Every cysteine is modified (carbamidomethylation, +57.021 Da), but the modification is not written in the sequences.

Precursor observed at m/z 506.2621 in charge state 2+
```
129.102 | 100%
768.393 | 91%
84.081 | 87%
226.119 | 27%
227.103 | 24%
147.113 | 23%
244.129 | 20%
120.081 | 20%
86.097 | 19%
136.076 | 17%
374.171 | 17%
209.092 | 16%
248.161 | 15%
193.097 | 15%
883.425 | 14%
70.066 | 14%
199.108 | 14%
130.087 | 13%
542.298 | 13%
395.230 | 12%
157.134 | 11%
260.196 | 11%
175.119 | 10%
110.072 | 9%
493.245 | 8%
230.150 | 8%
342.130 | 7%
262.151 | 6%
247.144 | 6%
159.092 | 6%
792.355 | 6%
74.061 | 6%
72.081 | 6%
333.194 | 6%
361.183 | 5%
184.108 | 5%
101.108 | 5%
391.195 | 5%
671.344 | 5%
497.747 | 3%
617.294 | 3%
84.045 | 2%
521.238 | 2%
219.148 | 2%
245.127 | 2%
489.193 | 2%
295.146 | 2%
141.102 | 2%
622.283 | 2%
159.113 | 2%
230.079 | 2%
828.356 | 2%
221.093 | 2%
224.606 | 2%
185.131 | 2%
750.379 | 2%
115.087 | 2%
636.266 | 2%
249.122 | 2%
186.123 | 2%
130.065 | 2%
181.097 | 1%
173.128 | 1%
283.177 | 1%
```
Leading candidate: KDPEFFTK - 0.99
Modified residues: none
Theoretical neutral mass: 1010.5073 Da
Precursor error: +2.3 ppm
Matched intensity: 71%
Bond coverage: 7 of 7
Observed mass: 1010.510 Da
Order taken from the database: none
Annotated peaks: 70.066 is Imm-P; 74.061 is Imm-T; 84.045 is Imm-E-H2O; 84.081 is Imm-K-NH3; 101.108 is a1; 120.081 is Imm-F; 129.102 is y1-H2O; 130.087 is y1-NH3; 147.113 is y1; 226.119 is b2-H2O; 227.103 is b2-NH3; 230.150 is y2-H2O; 244.129 is b2; 248.161 is y2; 249.122 is int FT; 295.146 is int FF; 342.130 is int DPE; 374.171 is b6-NH3++; 395.230 is y3; 497.747 is parent-NH3++; 521.238 is int PEFF; 542.298 is y4; 617.294 is b5; 671.344 is y5; 750.379 is y6-H2O; 768.393 is y6; 883.425 is y7

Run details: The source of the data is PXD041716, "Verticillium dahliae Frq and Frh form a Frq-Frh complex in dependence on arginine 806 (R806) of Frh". Sample origin: Verticillium dahliae JR2. Mycelia grown 2 days in simulated xylem medium in light; GFP-trap pull-down; chloroform-methanol extraction; trypsin digestion with RapiGest; StageTip cleanup; LC-MS/MS on Q Exactive HF (HCD); MaxQuant/Perseus label-free analysis. Recorded for this sample: strain: JR2; material: mycelium; medium: simulated xylem medium; time: 2 days; extract: GFP pull-down eluate. Digested with trypsin. Acquisition instrument: Q Exactive HF. Fragment peaks have been charge-reduced to 1+ wherever their charge could be determined.